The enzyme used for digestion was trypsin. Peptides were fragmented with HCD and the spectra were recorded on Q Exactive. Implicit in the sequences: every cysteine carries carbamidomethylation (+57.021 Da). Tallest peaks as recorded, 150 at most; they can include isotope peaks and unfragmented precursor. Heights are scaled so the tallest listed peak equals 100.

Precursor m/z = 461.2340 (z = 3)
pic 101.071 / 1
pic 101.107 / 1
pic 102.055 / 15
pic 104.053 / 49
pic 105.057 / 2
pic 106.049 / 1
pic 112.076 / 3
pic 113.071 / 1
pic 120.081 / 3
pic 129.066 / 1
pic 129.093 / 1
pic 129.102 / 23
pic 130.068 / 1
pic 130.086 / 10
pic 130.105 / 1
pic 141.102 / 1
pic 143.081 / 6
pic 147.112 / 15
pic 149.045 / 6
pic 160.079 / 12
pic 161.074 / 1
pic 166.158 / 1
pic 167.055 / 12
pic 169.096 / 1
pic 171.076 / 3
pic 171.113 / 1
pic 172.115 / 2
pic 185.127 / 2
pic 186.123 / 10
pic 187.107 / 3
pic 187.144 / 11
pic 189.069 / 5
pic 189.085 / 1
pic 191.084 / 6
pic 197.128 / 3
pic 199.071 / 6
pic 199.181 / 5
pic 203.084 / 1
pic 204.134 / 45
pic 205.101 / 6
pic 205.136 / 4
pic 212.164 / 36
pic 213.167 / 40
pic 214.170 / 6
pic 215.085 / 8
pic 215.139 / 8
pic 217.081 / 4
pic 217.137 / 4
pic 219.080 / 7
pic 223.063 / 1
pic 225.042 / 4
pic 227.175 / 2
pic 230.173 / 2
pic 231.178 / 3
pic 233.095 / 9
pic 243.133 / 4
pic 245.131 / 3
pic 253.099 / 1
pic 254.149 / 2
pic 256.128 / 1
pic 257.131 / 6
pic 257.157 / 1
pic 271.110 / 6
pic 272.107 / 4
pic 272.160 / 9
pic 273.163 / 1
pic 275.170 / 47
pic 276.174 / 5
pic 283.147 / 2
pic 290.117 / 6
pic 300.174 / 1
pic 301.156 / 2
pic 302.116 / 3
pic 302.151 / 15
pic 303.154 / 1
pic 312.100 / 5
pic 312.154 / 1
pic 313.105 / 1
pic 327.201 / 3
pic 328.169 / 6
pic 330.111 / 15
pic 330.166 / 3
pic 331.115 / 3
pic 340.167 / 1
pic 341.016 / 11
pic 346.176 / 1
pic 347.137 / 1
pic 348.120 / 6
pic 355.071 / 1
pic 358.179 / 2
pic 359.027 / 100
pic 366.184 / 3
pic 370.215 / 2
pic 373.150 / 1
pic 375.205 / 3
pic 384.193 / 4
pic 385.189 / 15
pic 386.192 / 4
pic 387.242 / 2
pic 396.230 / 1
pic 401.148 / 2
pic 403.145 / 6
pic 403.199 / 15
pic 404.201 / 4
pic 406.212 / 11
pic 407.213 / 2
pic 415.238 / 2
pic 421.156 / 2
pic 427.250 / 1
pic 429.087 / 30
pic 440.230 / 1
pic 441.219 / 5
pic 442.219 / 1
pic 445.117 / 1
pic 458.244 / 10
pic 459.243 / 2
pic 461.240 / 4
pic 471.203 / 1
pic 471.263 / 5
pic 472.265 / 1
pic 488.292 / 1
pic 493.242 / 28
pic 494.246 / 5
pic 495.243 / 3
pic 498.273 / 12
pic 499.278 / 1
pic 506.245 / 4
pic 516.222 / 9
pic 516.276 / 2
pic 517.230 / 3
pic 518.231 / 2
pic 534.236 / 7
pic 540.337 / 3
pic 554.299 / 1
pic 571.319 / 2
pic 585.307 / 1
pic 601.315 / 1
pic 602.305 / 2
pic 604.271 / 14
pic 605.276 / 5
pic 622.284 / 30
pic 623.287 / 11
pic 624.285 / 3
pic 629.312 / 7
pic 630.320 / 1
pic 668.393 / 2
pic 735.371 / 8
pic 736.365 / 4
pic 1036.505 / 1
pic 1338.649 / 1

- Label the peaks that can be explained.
  imm(K) at 101.107, imm(E) at 102.055, imm(M) at 104.053, imm(M) 13C at 105.057, y1-H2O at 129.102, y1-NH3 at 130.086, y1-H2O 13C at 130.105, y1 at 147.112, y2-H2O at 186.123, y2-NH3 at 187.107, y2 at 204.134, a2 at 205.101, y2 13C at 205.136, b2-H2O at 215.085, b2 at 233.095, int TIG-H2O at 254.149, int SMA-H2O at 272.107, int TIG at 272.160, int TIG 13C at 273.163, y3 at 275.170, y3 13C at 276.174, int SMA at 290.117, int IGM at 302.151, int IGM 13C at 303.154, int IES-H2O at 312.154, b3-H2O at 328.169, int ESM-H2O at 330.111, int IES at 330.166, int ESM-H2O 13C at 331.115, b3 at 346.176, int SMAG at 347.137, int ESM at 348.120, a4 at 375.205, b4-H2O at 385.189, b4-H2O 13C at 386.192, b4 at 403.199, b4 13C at 404.201, y4 at 406.212, y4 13C at 407.213, int IGML at 415.238, y5 at 493.242, y5 13C at 494.246, a5 at 506.245, b5 at 534.236, y6-H2O at 604.271, y6-H2O 13C at 605.276, y6 at 622.284, y6 13C at 623.287, y6 13C2 at 624.285, b6-H2O at 629.312, b6-H2O 13C at 630.320, y7 at 735.371, y10 at 1036.505

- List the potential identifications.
  MTIGMLIESMAGK, probability 0.99

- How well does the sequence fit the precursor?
  m/z (calc) = 461.2344; error = -1.0 ppm.